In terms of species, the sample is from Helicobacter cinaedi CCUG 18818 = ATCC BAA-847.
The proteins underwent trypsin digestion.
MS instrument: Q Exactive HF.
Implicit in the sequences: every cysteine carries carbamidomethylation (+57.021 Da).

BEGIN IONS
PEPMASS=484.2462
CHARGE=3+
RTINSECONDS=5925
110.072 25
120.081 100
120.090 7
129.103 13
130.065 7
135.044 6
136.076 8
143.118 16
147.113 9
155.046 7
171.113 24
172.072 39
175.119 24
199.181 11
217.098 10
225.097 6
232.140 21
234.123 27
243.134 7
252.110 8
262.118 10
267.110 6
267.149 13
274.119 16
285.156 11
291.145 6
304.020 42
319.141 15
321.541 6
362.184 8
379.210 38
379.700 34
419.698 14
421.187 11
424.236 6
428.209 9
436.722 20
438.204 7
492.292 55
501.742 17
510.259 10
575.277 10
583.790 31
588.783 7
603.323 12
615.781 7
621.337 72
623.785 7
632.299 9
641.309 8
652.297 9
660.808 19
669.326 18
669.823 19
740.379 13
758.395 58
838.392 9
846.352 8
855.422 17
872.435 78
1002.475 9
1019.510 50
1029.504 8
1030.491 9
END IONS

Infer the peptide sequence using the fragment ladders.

The neutral mass is 1449.717 Da for the 3+ precursor at m/z 484.2462.

y series, reading in from the C-terminus, initial value water plus a proton (19.018):
y1 175.119: +156.101 = R
y2 232.140: +57.021 = G
y3 379.210: +147.070 = F
y4 492.292: +113.082 = L/I
y5 621.337: +129.045 = E
y6 758.395: +137.058 = H
y7 872.435: +114.040 = N
y8 1019.510: +147.075 = F
The last y ion falls 431.21 short of MH+, which corresponds to a stretch that the mass alone does not identify

Take a proton (1.007) as the start and read the b series from the N-terminus:
b2 171.113: +170.106 = a gap that fits A + V, or G + L/I (order open)
b3 285.156: +114.043 = N

From b 285.156, y 1019.510 and the neutral mass: 147.07 = F

Putting the steps together: <170.106>NFFNHELFGR. This is not a full sequence. I and L are not distinguished.

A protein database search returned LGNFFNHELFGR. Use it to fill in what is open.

LG weighs 170.106, for the gap of 170.106.
Calculated mass 1449.715 Da; observed 1449.717 Da.

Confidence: 99%
Assigned peaks: Imm-H 110.072, Imm-F 120.081, a2 143.118, b2 171.113, int. GN 172.072, y1 175.119, y2 232.140, int. NF-28 234.123, int. EL 243.134, int. NH 252.110, int. NF 262.118, int. HE 267.110, b3-18 267.149, b3 285.156, int. GNF 319.141, y3-17 362.184, y3 379.210, y6^2 379.700, y7-17^2 428.209, y7^2 436.722, y4 492.292, y8-17^2 501.742, y8^2 510.259, y9-17^2 575.277, y9^2 583.790, y5-18 603.323, y5 621.337, y10-17^2 632.299, y11-17^2 660.808, y11^2 669.326, y11^2+i 669.823, y6-18 740.379, y6 758.395, y7 872.435, y8-17 1002.475, y8 1019.510